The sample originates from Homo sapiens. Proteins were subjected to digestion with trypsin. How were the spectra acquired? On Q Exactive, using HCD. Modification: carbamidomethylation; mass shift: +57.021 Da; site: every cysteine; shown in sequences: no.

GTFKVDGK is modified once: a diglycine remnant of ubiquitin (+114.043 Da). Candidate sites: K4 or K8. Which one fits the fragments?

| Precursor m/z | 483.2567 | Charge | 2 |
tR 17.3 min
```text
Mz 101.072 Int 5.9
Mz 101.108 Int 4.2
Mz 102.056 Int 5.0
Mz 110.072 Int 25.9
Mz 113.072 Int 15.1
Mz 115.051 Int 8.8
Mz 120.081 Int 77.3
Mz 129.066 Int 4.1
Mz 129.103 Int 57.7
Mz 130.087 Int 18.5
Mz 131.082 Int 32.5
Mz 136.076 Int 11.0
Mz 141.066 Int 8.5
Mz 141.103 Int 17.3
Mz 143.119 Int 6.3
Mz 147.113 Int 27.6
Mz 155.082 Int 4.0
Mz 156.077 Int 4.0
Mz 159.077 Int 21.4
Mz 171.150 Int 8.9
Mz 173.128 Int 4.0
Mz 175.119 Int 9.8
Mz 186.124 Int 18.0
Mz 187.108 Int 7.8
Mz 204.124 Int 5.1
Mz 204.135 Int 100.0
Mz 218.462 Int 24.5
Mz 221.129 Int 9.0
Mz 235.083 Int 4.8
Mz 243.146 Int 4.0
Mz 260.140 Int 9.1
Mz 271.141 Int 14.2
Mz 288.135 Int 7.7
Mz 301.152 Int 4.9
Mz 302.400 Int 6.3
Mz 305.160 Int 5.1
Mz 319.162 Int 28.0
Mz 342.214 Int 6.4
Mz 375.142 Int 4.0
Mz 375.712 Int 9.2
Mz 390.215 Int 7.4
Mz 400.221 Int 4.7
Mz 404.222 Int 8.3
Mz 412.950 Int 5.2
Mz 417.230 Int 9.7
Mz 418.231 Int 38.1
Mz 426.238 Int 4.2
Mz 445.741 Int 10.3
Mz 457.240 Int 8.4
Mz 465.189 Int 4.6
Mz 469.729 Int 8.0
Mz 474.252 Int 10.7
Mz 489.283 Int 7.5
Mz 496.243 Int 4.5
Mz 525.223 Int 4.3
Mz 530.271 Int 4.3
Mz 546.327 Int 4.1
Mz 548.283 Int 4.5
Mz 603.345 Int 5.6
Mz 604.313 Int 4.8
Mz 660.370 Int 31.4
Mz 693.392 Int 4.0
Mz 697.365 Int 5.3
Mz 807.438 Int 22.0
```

K4 fits y2 at 204.135, y3 at 319.162 and y4 at 418.231; the alternative, K8, fails to. Result: site K4, GTFK(gg)VDGK.

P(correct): 0.99
Matched peaks:
  147.113 y1
  204.135 y2
  319.162 y3
  418.231 y4
  660.370 y5
  807.438 y6
  404.222 y6^2
  159.077 b2
  548.283 b4
  129.103 y1-H2O
  130.087 y1-NH3
  186.124 y2-H2O
  187.108 y2-NH3
  301.152 y3-H2O
  400.221 y4-H2O
  445.741 y7-H2O^2
  141.066 b2-H2O
  288.135 b3-H2O
  530.271 b4-H2O
  131.082 a2
  474.252 precursor-H2O^2
  342.214 int(K(gg)V)
  390.215 int(FK(gg))
  457.240 int(K(gg)VD)
  489.283 int(FK(gg)V)
  604.313 int(FK(gg)VD)
  101.108 K immonium
  120.081 F immonium